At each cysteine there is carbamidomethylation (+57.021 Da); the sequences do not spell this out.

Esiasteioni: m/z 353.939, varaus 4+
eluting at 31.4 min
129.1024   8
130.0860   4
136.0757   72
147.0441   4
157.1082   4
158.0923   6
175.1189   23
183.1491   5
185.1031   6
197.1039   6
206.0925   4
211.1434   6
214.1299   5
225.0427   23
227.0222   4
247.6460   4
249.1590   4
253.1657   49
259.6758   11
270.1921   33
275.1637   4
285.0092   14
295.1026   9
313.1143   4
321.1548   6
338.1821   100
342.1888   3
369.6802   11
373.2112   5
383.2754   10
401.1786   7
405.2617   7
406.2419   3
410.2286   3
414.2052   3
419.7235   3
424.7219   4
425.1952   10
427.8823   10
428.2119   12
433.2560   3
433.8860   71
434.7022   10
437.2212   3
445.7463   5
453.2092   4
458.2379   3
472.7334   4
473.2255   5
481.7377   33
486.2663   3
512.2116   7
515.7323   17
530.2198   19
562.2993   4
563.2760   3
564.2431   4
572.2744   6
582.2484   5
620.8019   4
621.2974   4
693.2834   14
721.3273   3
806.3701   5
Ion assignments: 175.1189 = y1 +R, 338.1821 = y2 +Y, 453.2092 = y3 +D, 582.2484 = y4 +E, 369.6802 = y5^2+ +R, 515.7323 = y7^2+ +YE, 572.2744 = y8^2+ +L, 433.8860 = y9^3+ +R, 270.1921 = b2 +IR, 383.2754 = b3 +L, 157.1082 = y1-H2O, 158.0923 = y1-NH3, 321.1548 = y2-NH3, 564.2431 = y4-H2O, 721.3273 = y5-NH3, 425.1952 = y6-H2O^2+, 253.1657 = b2-NH3, 401.1786 = internal-RED, 433.2560 = internal-RLY, 530.2198 = internal-ERED, 562.2993 = internal-RLYE, 136.0757 = Y immonium
Peptide: IRLYEREDYR
P(correct): 99%
Modifications: none
Molecular formula: C62H97N19O19
Theoretical neutral mass: 1411.7208 Da
Share of listed intensity explained: 63%
Bonds covered: 8 of 9
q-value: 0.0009
From protein: Gamma-crystallin D (CRYGD, P07320)
Location: 90-99
Taxon: Homo sapiens
Order not shown by the fragments: Y4-E5

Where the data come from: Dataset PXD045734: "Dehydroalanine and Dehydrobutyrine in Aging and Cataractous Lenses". Source species: Homo sapiens. Experimental condition: material: lens fiber cells; extract: urea-insoluble fraction; lens region: outer nucleus. Enzymatic digestion was performed using trypsin. Which instrument and fragmentation? Q Exactive and HCD.